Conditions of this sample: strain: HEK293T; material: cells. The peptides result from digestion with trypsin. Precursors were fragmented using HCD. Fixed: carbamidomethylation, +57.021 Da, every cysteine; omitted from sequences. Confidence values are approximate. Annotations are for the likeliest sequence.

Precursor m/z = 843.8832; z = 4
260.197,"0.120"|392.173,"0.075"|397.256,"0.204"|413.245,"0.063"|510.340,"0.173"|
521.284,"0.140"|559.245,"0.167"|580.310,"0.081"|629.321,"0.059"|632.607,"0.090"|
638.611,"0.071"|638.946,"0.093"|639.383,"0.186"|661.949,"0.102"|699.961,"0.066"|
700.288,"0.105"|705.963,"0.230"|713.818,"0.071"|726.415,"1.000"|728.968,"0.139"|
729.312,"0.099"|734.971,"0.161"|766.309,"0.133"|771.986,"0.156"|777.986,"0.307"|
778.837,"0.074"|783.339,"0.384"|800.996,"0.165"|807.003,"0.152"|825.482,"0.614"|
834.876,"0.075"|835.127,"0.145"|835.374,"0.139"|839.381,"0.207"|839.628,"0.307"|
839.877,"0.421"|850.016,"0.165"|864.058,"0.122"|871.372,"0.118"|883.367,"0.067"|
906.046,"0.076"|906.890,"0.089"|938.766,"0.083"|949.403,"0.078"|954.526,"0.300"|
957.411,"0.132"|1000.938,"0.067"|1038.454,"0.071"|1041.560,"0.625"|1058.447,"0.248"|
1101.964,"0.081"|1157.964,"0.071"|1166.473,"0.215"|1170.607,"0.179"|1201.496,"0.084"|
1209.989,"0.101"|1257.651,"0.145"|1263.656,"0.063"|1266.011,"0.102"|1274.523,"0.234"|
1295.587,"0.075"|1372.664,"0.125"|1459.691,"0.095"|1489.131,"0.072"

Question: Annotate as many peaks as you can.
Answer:
260.197 → y2
392.173 → b7++
397.256 → y3
413.245 → y7++
510.340 → y4
521.284 → y9++
559.245 → b5
629.321 → y11++
638.611 → b18+++
638.946 → b18+++ isotope
639.383 → y5
705.963 → b20+++
713.818 → b13++
726.415 → y6
734.971 → b21+++
766.309 → b7-NH3
777.986 → b22+++
783.339 → b7
807.003 → b23+++
825.482 → y7
839.381 → prec-H2O++++
839.628 → prec-NH3++++
839.877 → prec-NH3++++ isotope
850.016 → b24+++
864.058 → y24+++
871.372 → b16++
906.890 → b17++
938.766 → y26+++
949.403 → b9-H2O
954.526 → y8
957.411 → b18++
1000.938 → b19++
1038.454 → y19++
1041.560 → y9
1058.447 → b20++
1101.964 → b21++
1157.964 → b22-NH3++
1166.473 → b22++
1170.607 → y10
1201.496 → b23-NH3++
1209.989 → b23++
1257.651 → y11
1266.011 → b24-NH3++
1274.523 → b24++
1295.587 → y24++
1372.664 → y12
1459.691 → y13

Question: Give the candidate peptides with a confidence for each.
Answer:
1) NSKNDSHPSSDKEEGEATSDSESEVSEIHIK (0.99)

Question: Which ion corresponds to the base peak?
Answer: The ion observed at m/z 726.415 is y6. It represents the last 6 residues (SEIHIK), charge 1+.

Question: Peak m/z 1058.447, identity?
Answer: You are looking at b20++ at m/z 1058.447, which corresponds to the first 20 residues (NSKNDSHPSSDKEEGEATSD), charge 2+.

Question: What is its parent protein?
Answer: NK-tumor recognition protein (NKTR, P30414), residues 898 to 928.